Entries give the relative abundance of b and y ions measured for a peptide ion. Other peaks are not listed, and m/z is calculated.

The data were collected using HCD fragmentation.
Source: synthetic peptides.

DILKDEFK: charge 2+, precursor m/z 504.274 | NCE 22
147.11 <200> [y1] / 229.12 <599> [b2] / 294.18 <999> [y2] / 342.20 <120> [b3] / 390.22 <470> [y6(2+)] / 423.22 <210> [y3] / 446.76 <420> [y7(2+)] / 470.30 <30> [b4] / 538.25 <210> [y4] / 585.32 <230> [b5] /
666.35 <360> [y5] / 714.37 <619> [b6] / 779.43 <679> [y6] / 861.44 <120> [b7]

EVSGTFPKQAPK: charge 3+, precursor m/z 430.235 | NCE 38
147.11 <150> [y1] / 229.12 <10> [b2] / 244.17 <549> [y2] / 286.18 <10> [y5(2+)] / 315.20 <180> [y3] / 334.71 <320> [y6(2+)] / 408.24 <190> [y7(2+)] / 443.26 <160> [y4] / 458.77 <30> [y8(2+)] / 487.28 <70> [y9(2+)] /
530.79 <90> [y10(2+)] / 571.36 <170> [y5] / 668.41 <999> [y6] / 815.48 <120> [y7] / 916.53 <10> [y8]

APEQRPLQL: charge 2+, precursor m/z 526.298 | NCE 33
132.10 <260> [y1] / 169.10 <220> [b2] / 260.16 <280> [y2] / 298.14 <100> [b3] / 460.75 <120> [b8(2+)] / 470.30 <60> [y4] / 490.78 <999> [y8(2+)] / 582.30 <120> [b5] / 626.40 <200> [y5] / 754.46 <559> [y6] /
792.44 <160> [b7] / 883.50 <959> [y7] / 920.49 <80> [b8] / 980.55 <200> [y8]

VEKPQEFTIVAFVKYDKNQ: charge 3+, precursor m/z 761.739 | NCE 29
147.08 <310> [y1] / 229.12 <170> [b2] / 261.12 <120> [y2] / 357.21 <80> [b3] / 389.21 <110> [y3] / 398.20 <60> [y6(2+)] / 447.74 <50> [y7(2+)] / 480.25 <60> [b8(2+)] / 504.24 <110> [y4] / 521.27 <90> [y8(2+)] /
536.79 <90> [b9(2+)] / 556.79 <50> [y9(2+)] / 582.32 <30> [b5] / 586.32 <30> [b10(2+)] / 606.32 <70> [y10(2+)] / 621.84 <50> [b11(2+)] / 662.87 <20> [y11(2+)] / 667.30 <220> [y5] / 711.37 <40> [b6] / 713.39 <80> [y12(2+)] /
795.40 <300> [y6] / 851.45 <70> [y14(2+)] / 858.44 <40> [b7] / 894.47 <170> [y7] / 915.48 <80> [y15(2+)] / 948.00 <30> [b16(2+)] / 959.48 <150> [b8] / 964.00 <999> [y16(2+)] / 1028.05 <130> [y17(2+)] / 1041.54 <200> [y8] /
1069.07 <80> [b18(2+)] / 1072.57 <180> [b9] / 1112.57 <260> [y9] / 1171.64 <30> [b10] / 1211.64 <190> [y10] / 1324.73 <40> [y11] / 1389.74 <40> [b12] / 1425.77 <60> [y12] / 1488.81 <20> [b13] / 1572.84 <30> [y13] /
1701.88 <30> [y14]

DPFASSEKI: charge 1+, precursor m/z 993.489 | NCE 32
213.09 <190> [b2] / 260.20 <180> [y2] / 360.16 <559> [b3] / 431.19 <500> [b4] / 476.27 <150> [y4] / 518.22 <310> [b5] / 563.30 <280> [y5] / 605.26 <80> [b6] / 634.34 <260> [y6] / 734.30 <90> [b7] /
781.41 <110> [y7] / 878.46 <999> [y8]

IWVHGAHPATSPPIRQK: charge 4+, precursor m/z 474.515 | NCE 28
147.11 <60> [y1] / 300.17 <579> [b2] / 321.21 <40> [y5(2+)] / 365.55 <649> [y10(3+)] / 369.73 <639> [y6(2+)] / 399.24 <40> [b3] / 401.21 <100> [b7(2+)] / 411.24 <30> [y11(3+)] / 413.25 <120> [y7(2+)] / 431.27 <80> [y3] /
449.74 <10> [b8(2+)] / 453.92 <130> [y13(3+)] / 463.77 <130> [y8(2+)] / 485.26 <50> [b9(2+)] / 499.29 <150> [y9(2+)] / 499.61 <979> [y14(3+)] / 532.63 <999> [y15(3+)] / 535.78 <30> [b10(2+)] / 536.30 <50> [b4] / 544.36 <90> [y4] /
547.82 <579> [y10(2+)] / 579.30 <140> [b11(2+)] / 583.65 <50> [b16(3+)] / 594.66 <460> [y16(3+)] / 616.35 <70> [y11(2+)] / 641.41 <500> [y5] / 664.36 <80> [b6] / 680.38 <470> [y13(2+)] / 738.46 <519> [y6] / 748.91 <250> [y14(2+)] /
798.44 <60> [y15(2+)] / 801.42 <150> [b7] / 825.49 <210> [y7] / 926.54 <330> [y8] / 997.58 <50> [y9] / 1094.63 <70> [y10]